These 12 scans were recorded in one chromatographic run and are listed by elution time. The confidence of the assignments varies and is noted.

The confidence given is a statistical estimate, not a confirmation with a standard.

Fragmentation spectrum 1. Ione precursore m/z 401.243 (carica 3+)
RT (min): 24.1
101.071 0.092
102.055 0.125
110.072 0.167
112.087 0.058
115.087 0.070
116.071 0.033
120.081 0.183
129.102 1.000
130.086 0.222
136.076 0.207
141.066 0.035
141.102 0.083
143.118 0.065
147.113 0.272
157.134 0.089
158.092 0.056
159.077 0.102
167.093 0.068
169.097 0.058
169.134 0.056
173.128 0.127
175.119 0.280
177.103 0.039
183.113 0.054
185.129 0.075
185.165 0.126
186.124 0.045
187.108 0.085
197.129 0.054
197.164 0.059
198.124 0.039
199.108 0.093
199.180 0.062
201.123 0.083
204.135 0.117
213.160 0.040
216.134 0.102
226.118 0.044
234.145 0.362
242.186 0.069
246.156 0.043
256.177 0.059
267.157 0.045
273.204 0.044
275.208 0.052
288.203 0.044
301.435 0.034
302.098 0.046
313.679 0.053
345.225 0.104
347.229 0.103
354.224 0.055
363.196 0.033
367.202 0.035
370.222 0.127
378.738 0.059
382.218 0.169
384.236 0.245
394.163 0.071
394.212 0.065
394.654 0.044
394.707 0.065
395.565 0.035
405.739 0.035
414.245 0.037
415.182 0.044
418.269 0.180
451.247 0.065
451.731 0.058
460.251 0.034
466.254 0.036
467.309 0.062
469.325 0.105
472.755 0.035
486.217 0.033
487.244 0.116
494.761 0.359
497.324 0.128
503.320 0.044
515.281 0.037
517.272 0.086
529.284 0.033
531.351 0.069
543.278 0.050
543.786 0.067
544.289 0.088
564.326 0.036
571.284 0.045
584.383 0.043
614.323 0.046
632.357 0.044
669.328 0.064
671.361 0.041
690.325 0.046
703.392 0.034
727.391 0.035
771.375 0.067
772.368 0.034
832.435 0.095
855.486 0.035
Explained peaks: 147.113 is y1 +K; 234.145 is y2 +S; 347.229 is y3 +I; 418.269 is y4 +A; 531.351 is y5 +L; 832.435 is y7 +D[Carbamidomethyl]E; 242.186 is b2 +KL; 671.361 is b5 +KD[Carbamidomethyl]E; 855.486 is b7 +LA; 129.102 is y1-H2O; 130.086 is y1-NH3; 216.134 is y2-H2O; 201.123 is y4-NH3++; 395.565 is prec-NH3+++; 102.055 is imm E
Proposed sequence: KLKD[Carbamidomethyl]ELAISK
Match probability: 35%
Alternatives: KLKDE[Carbamidomethyl]LAISK, probability 30%

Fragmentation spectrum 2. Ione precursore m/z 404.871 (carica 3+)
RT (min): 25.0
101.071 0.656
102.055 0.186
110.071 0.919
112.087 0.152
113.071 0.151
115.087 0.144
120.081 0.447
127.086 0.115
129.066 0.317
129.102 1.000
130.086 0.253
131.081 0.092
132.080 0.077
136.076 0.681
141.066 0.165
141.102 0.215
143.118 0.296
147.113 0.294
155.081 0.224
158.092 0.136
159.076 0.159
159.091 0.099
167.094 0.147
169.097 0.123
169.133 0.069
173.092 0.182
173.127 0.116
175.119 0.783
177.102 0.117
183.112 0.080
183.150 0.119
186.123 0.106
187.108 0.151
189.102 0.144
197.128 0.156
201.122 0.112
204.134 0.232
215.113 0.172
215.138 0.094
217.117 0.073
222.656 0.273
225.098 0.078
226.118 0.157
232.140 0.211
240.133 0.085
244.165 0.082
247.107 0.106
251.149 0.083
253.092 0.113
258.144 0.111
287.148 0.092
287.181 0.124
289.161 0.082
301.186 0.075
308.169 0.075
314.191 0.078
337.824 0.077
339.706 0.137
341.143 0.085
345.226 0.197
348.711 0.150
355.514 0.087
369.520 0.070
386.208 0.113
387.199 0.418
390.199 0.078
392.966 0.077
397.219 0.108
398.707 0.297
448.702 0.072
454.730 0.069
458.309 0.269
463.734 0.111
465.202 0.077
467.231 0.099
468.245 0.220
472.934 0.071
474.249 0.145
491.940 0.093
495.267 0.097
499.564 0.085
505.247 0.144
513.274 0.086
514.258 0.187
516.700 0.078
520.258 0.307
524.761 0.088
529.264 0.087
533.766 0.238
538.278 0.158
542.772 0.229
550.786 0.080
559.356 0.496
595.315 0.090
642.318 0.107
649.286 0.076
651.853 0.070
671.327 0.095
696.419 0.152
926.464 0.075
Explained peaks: none made
Proposed sequence: not identified

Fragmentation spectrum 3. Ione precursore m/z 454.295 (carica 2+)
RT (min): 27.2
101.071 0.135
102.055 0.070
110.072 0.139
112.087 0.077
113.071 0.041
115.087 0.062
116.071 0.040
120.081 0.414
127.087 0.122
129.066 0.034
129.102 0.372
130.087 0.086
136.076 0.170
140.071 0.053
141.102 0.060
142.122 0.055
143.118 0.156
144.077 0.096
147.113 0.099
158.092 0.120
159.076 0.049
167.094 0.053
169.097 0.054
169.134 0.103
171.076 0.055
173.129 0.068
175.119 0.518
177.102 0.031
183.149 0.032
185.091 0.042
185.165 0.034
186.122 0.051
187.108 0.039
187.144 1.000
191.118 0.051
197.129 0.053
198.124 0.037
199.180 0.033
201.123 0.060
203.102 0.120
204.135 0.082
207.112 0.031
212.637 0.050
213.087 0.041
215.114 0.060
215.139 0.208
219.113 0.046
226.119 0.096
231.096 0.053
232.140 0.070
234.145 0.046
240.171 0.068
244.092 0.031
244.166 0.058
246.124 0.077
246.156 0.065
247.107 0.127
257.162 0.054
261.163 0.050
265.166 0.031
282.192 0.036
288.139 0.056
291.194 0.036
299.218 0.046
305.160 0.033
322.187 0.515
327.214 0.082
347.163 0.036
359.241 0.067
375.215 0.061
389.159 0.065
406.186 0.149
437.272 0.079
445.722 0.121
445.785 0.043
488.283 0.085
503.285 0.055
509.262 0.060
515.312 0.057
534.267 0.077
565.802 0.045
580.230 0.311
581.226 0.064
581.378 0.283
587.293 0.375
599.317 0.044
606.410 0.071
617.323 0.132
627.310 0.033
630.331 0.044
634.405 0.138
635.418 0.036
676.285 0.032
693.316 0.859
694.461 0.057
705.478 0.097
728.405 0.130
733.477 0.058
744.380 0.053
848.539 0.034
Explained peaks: 175.119 is y1 +R; 581.378 is y5; 291.194 is y5++; 694.461 is y6 +L; 327.214 is b2 +[Carbamidomethyl]-RL; 261.163 is b4++ +PP; 634.405 is b5 +I; 733.477 is b6 +V; 158.092 is y1-NH3; 257.162 is y2-NH3; 299.218 is a2; 606.410 is a5; 705.478 is a6; 445.785 is prec-NH3++; 112.087 is imm R-NH3
Proposed sequence: [Carbamidomethyl]-RLPPIVR
Match probability: 30%

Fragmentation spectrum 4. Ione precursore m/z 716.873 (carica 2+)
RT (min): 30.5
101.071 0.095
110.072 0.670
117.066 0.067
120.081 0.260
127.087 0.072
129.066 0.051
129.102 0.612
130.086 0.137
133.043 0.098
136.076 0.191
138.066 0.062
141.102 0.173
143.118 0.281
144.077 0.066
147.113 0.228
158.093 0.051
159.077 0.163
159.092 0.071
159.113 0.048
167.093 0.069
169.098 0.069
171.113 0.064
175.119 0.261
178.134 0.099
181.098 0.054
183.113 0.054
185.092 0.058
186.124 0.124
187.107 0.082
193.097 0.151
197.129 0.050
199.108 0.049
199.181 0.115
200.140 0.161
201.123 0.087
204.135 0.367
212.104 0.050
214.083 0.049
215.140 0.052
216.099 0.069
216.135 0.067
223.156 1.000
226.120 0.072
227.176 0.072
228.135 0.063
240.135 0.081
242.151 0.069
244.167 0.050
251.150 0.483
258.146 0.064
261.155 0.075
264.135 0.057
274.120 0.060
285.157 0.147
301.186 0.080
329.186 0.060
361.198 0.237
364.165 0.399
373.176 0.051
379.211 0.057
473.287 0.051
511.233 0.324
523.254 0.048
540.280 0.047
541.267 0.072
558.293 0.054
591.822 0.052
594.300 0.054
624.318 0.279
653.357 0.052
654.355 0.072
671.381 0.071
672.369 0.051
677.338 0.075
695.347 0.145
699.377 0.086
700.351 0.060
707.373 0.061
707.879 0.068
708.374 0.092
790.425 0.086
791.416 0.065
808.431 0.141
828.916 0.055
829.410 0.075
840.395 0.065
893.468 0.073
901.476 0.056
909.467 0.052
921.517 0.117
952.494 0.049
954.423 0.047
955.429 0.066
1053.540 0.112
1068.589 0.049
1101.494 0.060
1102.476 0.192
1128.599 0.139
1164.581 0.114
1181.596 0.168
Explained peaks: 147.113 is y1 +K; 204.135 is y2 +G; 364.165 is y3 +C[Carbamidomethyl]; 511.233 is y4 +F; 624.318 is y5 +L; 952.494 is y8 +NTI; 1053.540 is y9 +T; 1181.596 is y10 +Q; 251.150 is b2 +HI; 379.211 is b3 +Q; 594.300 is b5 +TN; 695.347 is b6 +T; 808.431 is b7 +I; 921.517 is b8 +L; 1068.589 is b9 +F; 129.102 is y1-H2O; 130.086 is y1-NH3; 186.124 is y2-H2O; 187.107 is y2-NH3; 1164.581 is y10-NH3; 361.198 is b3-H2O; 677.338 is b6-H2O; 790.425 is b7-H2O; 223.156 is a2; 707.373 is prec-H2O++; 197.129 is internal-TI-H2O; 199.181 is internal-IL-CO; 215.140 is internal-TI; 216.099 is internal-TN; 227.176 is internal-IL; 242.151 is internal-IQ; 101.071 is imm Q; 110.072 is imm H; 120.081 is imm F; 133.043 is imm C(cam); 707.879 is prec-H2O++ isotope
Proposed sequence: HIQTNTILFC[Carbamidomethyl]GK picked at isotope +1
Match probability: 99%

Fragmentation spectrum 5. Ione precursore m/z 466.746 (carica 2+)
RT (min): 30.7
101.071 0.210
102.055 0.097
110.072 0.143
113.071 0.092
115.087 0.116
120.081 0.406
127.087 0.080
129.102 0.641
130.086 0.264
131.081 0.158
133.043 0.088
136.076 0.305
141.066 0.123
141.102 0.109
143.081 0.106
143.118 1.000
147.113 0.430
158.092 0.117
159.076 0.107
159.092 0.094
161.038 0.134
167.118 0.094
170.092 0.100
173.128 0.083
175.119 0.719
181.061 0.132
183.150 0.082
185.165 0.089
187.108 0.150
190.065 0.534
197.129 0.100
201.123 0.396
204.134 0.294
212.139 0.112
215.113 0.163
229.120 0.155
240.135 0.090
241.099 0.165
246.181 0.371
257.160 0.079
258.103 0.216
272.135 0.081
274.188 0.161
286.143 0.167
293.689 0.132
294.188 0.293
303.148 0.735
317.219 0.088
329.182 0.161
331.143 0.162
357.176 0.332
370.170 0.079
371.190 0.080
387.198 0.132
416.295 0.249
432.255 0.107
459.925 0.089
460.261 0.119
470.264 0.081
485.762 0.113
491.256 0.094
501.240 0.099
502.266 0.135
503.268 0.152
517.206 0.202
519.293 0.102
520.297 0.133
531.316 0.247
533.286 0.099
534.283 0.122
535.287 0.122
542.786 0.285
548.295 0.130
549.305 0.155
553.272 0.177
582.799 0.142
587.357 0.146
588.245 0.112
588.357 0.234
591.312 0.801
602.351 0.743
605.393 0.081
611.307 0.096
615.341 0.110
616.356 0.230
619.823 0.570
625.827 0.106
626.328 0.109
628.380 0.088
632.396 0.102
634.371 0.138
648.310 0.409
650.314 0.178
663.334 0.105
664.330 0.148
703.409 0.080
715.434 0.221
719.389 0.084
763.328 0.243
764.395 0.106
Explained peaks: 147.113 is y1 +K; 246.181 is y2 +V; 531.316 is y5 +DAV; 602.351 is y6 +A; 715.434 is y7 +L; 331.143 is b2 +[Carbamidomethyl]-C[Carbamidomethyl]L; 517.206 is b4 +AD; 588.245 is b5 +A; 129.102 is y1-H2O; 130.086 is y1-NH3; 190.065 is a1; 303.148 is a2; 357.176 is internal-ADAV; 371.190 is internal-LADA; 133.043 is imm C(cam)
Proposed sequence: [Carbamidomethyl]-C[Carbamidomethyl]LADAVVK
Match probability: 75%

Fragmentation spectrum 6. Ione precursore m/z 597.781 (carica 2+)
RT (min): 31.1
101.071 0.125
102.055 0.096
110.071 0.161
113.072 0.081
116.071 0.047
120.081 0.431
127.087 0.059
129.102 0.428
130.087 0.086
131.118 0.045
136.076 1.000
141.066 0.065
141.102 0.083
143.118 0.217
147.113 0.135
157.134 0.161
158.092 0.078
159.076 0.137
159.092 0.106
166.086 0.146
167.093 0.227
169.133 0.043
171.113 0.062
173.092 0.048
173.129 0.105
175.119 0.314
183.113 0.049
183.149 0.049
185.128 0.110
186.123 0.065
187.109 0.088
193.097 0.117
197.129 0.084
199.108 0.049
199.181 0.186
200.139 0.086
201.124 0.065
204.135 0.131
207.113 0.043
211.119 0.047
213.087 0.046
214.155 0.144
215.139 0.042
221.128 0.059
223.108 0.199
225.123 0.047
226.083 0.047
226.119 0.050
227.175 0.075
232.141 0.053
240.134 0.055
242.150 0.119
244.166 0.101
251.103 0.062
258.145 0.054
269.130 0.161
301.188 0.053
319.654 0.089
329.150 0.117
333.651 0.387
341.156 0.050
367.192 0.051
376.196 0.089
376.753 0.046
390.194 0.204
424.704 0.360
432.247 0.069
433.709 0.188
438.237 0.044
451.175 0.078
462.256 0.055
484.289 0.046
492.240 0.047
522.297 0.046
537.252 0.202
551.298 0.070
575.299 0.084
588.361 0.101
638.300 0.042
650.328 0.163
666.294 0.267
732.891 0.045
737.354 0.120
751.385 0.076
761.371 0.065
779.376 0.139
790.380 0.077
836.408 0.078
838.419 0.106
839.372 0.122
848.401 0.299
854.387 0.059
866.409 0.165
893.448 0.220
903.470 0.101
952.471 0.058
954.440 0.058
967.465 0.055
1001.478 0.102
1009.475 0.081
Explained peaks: 166.086 is y1 +F; 329.150 is y2 +Y; 537.252 is b4; 269.130 is b4++; 666.294 is b5 +E; 333.651 is b5++; 779.376 is b6 +L; 390.194 is b6++; 866.409 is b7 +S; 433.709 is b7++; 211.119 is b2-NH3; 761.371 is b6-H2O; 848.401 is b7-H2O; 424.704 is b7-H2O++; 638.300 is a5; 751.385 is a6; 838.419 is a7; 102.055 is imm E; 110.071 is imm H; 120.081 is imm F; 136.076 is imm Y
Proposed sequence: ARH[Carbamidomethyl]DELSYF
Match probability: 35%
Alternatives: ARHD[Carbamidomethyl]ELSYF, probability 25%

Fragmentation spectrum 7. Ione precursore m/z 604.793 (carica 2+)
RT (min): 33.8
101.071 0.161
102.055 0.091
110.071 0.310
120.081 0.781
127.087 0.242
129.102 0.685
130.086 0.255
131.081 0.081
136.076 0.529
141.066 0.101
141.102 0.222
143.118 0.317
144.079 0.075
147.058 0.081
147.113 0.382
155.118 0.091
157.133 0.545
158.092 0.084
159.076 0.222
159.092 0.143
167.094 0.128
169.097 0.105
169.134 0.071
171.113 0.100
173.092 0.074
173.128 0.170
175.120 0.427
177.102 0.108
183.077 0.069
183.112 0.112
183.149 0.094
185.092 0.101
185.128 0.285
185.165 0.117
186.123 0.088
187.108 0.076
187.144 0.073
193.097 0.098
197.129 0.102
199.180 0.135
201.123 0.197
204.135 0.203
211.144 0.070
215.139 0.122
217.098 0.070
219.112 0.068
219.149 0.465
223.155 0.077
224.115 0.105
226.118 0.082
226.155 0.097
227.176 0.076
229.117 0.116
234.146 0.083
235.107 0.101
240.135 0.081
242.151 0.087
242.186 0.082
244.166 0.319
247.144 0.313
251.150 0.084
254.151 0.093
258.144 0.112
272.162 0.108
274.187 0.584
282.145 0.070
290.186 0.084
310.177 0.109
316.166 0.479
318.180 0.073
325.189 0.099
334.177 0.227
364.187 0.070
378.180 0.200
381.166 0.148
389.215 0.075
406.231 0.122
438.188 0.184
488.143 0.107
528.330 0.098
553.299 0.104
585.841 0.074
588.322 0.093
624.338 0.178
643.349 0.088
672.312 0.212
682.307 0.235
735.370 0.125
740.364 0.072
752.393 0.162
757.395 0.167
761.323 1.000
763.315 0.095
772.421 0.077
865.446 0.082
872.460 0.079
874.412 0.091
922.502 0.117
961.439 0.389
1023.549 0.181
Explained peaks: 175.120 is y1 +R; 274.187 is y2 +V; 389.215 is y3 +D; 761.323 is y6 +PC[Carbamidomethyl]D; 381.166 is y6++; 874.412 is y7 +I; 961.439 is y8 +S; 247.144 is b2 +VF; 334.177 is b3 +S; 158.092 is y1-NH3; 316.166 is b3-H2O; 219.149 is a2; 488.143 is internal-PC[Carbamidomethyl]DD; 120.081 is imm F
Proposed sequence: VFSIPC[Carbamidomethyl]DDVR picked at isotope +1
Match probability: 99%

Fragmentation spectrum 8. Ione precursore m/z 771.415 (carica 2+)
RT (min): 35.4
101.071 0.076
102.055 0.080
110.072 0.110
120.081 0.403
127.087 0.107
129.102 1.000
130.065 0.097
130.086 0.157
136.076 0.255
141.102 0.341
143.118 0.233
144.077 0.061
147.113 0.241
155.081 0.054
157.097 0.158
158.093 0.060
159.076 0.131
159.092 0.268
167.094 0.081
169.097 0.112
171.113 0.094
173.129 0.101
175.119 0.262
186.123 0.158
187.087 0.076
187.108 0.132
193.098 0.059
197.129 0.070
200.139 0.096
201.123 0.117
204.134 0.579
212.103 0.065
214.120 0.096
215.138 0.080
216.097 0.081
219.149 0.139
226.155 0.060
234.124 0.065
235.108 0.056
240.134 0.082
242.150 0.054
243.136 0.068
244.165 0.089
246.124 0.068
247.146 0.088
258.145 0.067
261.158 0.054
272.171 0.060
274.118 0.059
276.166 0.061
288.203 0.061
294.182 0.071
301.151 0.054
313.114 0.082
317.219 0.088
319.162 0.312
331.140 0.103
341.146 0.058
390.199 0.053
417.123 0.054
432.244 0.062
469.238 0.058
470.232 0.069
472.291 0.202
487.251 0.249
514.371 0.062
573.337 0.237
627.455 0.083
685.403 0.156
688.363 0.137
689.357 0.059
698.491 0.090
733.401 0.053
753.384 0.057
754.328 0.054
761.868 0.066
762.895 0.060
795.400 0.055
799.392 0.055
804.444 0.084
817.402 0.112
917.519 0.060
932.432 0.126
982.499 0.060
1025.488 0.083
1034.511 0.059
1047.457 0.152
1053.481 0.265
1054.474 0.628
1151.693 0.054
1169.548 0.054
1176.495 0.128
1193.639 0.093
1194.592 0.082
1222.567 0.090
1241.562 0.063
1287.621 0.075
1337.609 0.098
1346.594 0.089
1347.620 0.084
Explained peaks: 204.134 is y1 +K[Carbamidomethyl]; 317.219 is y2 +I; 733.401 is y6; 804.444 is y7 +A; 917.519 is y8 +L; 1025.488 is b9; 186.123 is y1-H2O; 187.108 is y1-NH3; 762.895 is prec-NH3++; 102.055 is imm E; 120.081 is imm F; 136.076 is imm Y
Proposed sequence: KYDAFLASESLIK[Carbamidomethyl]
Match probability: 30%

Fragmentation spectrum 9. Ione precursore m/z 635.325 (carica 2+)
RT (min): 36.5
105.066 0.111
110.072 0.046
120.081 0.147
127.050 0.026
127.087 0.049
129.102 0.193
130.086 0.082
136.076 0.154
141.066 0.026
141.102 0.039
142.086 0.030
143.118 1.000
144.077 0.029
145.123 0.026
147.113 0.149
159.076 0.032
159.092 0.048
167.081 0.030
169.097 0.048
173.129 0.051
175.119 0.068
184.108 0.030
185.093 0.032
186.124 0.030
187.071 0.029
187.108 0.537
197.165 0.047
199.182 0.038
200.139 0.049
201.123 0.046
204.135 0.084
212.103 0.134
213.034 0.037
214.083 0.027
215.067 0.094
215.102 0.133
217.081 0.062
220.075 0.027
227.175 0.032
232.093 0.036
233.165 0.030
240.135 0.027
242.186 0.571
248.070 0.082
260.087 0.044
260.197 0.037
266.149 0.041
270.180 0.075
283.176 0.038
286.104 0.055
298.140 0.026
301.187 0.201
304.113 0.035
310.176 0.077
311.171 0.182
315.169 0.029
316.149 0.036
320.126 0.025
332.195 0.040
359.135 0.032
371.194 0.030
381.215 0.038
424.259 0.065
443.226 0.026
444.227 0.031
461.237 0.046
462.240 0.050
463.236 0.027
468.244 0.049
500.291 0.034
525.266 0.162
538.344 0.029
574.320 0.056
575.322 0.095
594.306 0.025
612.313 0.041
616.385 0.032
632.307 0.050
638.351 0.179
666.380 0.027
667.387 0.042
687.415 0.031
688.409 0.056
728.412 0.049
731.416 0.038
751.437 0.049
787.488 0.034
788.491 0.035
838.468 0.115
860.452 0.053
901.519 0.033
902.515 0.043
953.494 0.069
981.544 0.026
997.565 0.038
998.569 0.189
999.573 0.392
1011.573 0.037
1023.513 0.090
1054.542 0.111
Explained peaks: 147.113 is y1 +K; 310.176 is y2 +Y; 381.215 is y3 +A; 468.244 is y4 +S; 525.266 is y5 +G; 638.351 is y6 +I; 751.437 is y7 +I; 838.468 is y8 +S; 953.494 is y9 +D; 1054.542 is y10 +T; 215.102 is b2 +DV; 316.149 is b3 +T; 129.102 is y1-H2O; 130.086 is y1-NH3; 298.140 is b3-H2O; 187.108 is a2; 286.104 is internal-TDS-H2O; 304.113 is internal-TDS; 136.076 is imm Y
Proposed sequence: DVTDSIIGSAYK picked at isotope +1
Match probability: 99%

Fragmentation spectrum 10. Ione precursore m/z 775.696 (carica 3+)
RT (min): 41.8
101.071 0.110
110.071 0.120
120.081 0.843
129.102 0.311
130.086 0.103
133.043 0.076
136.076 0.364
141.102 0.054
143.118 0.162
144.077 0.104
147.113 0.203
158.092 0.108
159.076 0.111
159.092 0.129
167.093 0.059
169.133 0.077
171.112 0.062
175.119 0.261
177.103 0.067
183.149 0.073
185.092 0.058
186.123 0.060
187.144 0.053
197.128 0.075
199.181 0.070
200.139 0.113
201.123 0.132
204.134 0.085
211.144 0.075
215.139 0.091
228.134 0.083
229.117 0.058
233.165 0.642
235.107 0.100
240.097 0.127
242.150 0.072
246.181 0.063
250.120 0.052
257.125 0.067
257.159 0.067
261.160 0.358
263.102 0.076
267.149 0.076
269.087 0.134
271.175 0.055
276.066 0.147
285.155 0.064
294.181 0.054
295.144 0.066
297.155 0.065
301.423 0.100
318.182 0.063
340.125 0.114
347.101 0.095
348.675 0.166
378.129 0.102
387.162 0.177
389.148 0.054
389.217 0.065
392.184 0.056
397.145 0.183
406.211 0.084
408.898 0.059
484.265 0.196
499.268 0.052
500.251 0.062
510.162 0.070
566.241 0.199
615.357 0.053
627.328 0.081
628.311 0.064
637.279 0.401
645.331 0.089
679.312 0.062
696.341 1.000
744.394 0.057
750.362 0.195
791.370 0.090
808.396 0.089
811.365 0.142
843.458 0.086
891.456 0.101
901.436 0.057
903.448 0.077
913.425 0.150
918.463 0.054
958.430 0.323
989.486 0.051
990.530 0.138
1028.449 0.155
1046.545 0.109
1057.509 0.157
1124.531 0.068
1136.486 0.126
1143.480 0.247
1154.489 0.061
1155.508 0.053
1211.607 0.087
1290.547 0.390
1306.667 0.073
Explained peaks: 175.119 is y1 +R; 484.265 is y4 +TAH; 696.341 is y6 +PD; 348.675 is y6++; 811.365 is y7 +D; 958.430 is y8 +F; 1057.509 is y9 +V; 257.125 is b2 +QQ; 645.331 is b5 +FLQ; 808.396 is b6 +Y; 1154.489 is b9 +AC[Carbamidomethyl]D; 158.092 is y1-NH3; 679.312 is y6-NH3; 240.097 is b2-NH3; 387.162 is b3-NH3; 499.268 is b4-H2O; 500.251 is b4-NH3; 627.328 is b5-H2O; 628.311 is b5-NH3; 791.370 is b6-NH3; 1136.486 is b9-H2O; 101.071 is a1; 347.101 is internal-AC[Carbamidomethyl]D; 389.148 is internal-C[Carbamidomethyl]DI; 389.217 is internal-QFL; 510.162 is internal-YAC[Carbamidomethyl]D; 110.071 is imm H; 120.081 is imm F; 133.043 is imm C(cam); 136.076 is imm Y
Proposed sequence: QQFLQYAC[Carbamidomethyl]DIVFDPDTAHR picked at isotope +1
Match probability: 99%

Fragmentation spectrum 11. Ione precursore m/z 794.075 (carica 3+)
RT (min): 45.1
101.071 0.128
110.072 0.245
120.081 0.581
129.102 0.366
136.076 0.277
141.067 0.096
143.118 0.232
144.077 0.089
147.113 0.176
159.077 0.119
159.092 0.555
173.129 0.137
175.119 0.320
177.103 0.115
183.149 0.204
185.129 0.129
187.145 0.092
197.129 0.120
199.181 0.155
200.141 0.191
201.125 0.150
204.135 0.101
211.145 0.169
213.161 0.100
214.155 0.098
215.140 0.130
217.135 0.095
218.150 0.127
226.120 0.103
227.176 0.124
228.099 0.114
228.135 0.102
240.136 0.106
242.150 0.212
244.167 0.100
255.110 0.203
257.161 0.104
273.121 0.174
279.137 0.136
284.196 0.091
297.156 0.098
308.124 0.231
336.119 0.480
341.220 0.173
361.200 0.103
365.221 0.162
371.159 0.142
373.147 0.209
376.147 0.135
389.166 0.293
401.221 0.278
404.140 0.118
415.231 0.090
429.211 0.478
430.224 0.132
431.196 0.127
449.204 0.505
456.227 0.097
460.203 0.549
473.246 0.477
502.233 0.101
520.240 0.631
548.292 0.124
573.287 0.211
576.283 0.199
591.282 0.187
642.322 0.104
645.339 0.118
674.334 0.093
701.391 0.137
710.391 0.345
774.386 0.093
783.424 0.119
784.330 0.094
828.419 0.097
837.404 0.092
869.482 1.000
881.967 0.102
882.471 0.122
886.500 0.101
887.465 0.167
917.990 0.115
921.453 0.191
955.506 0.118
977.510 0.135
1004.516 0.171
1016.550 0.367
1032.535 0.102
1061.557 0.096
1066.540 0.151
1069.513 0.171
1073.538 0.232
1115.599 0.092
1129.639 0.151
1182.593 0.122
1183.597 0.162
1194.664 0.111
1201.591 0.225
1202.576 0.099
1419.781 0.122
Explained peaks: none made
Proposed sequence: unknown

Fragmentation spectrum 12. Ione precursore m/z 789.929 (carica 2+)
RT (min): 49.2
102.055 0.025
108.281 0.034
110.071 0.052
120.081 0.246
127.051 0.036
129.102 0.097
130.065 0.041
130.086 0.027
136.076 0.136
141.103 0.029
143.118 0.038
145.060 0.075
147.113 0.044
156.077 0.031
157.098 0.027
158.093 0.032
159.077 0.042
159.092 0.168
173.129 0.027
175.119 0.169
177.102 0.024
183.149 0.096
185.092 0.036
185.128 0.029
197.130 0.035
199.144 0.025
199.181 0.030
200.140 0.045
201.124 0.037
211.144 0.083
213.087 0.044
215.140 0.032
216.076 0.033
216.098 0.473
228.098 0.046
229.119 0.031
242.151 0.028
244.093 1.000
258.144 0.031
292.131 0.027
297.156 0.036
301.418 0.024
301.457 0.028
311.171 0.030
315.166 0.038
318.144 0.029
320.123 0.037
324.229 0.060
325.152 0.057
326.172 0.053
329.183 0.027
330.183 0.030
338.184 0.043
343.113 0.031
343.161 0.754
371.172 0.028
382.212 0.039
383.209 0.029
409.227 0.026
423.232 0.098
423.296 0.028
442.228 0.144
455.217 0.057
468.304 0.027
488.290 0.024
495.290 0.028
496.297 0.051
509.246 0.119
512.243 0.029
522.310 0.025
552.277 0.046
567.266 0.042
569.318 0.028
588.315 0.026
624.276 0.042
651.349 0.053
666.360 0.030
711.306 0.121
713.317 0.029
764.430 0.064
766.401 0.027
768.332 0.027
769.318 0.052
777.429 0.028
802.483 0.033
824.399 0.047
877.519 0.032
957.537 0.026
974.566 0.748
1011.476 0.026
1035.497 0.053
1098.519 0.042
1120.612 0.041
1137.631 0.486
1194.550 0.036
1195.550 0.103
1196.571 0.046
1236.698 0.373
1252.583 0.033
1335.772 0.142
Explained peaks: 175.119 is y1 +R; 423.232 is y3 +FT; 552.277 is y4 +E; 651.349 is y5 +V; 764.430 is y6 +L; 877.519 is y7 +I; 974.566 is y8 +P; 1137.631 is y9 +Y; 569.318 is y9++; 1236.698 is y10 +V; 1335.772 is y11 +V; 244.093 is b2 +D[Carbamidomethyl]A; 343.161 is b3 +V; 442.228 is b4 +V; 158.093 is y1-NH3; 957.537 is y8-NH3; 1120.612 is y9-NH3; 325.152 is b3-H2O; 145.060 is a1; 216.098 is a2; 315.166 is a3; 183.149 is internal-PI-CO; 199.144 is internal-VV; 201.124 is internal-VE-CO; 211.144 is internal-PI; 229.119 is internal-VE; 324.229 is internal-PIL; 423.296 is internal-PILV; 102.055 is imm E; 120.081 is imm F; 136.076 is imm Y
Proposed sequence: D[Carbamidomethyl]AVVYPILVEFTR
Match probability: 45%
Alternatives: [Carbamidomethyl]-DAVVYPILVEFTR, probability 25%

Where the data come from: The sample derives from Equus caballus. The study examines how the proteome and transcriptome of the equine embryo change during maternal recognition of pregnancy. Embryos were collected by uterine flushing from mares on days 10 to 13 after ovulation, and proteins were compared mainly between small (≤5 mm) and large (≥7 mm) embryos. Peptides were produced with trypsin as the protease. Setup: Q Exactive HF, HCD.